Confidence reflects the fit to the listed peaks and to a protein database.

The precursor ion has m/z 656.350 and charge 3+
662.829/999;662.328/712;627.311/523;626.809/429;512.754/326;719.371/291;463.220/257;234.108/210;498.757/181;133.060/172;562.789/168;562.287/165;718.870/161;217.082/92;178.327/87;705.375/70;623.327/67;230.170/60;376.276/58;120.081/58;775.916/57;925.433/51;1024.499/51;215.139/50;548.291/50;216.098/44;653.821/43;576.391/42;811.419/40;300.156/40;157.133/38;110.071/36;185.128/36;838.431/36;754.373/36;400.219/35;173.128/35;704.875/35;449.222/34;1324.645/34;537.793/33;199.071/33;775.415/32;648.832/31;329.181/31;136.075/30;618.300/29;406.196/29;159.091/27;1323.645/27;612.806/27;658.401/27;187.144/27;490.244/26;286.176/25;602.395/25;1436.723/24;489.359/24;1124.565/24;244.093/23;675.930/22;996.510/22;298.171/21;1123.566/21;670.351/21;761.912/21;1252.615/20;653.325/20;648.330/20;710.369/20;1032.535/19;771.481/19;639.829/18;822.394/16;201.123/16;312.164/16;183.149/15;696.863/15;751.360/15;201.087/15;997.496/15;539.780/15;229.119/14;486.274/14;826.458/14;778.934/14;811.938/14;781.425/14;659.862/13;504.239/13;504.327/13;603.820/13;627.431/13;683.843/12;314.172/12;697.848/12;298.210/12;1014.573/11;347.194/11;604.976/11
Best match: SLREHMGNVVEALIALTN [99%]
Modified residues: none
Backbone bonds with an ion: 15 of 17
Organism: Homo sapiens
Order taken from the database: S1-L2, R3-E4
Peak identities:
662.829 b12^2 isotope
662.328 b12^2
627.311 b11^2 isotope
626.809 b11^2
512.754 b9^2
463.220 b8^2
234.108 y2
133.060 y1
562.789 b10^2 isotope
562.287 b10^2
718.870 b13^2
217.082 y2-NH3
623.327 b5
775.916 b14^2 isotope
925.433 b8
1024.499 b9
215.139 int LT
216.098 y2-H2O
653.821 b12-NH3^2
300.156 int VEA
157.133 int AL-CO
110.071 Imm-H
185.128 int AL
754.373 b6
400.219 y4-H2O
173.128 a2
1324.645 b12 isotope
775.415 b14^2
329.181 y3-H2O
618.300 b11-NH3^2
406.196 b7^2
1323.645 b12
187.144 int LT-CO
286.176 int ALT
1436.723 b13
1124.565 b10 isotope
996.510 a9
1123.566 b10
1252.615 b11
653.325 b12-H2O^2
201.123 b2
312.164 b5^2
201.087 int EA
229.119 int VE
486.274 b4
826.458 y8-H2O
504.239 b9-NH3^2
314.172 int EAL
347.194 y3

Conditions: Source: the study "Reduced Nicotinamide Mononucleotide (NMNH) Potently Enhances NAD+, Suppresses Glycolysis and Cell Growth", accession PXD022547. The sample was obtained from Homo sapiens. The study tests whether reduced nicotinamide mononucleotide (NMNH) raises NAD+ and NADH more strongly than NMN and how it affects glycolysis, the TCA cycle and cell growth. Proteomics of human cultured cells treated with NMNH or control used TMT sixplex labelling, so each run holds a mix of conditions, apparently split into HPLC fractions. Sample conditions: material: cultured cells. The proteins were cleaved with trypsin. Recorded with HCD fragmentation (instrument: Orbitrap Fusion Lumos).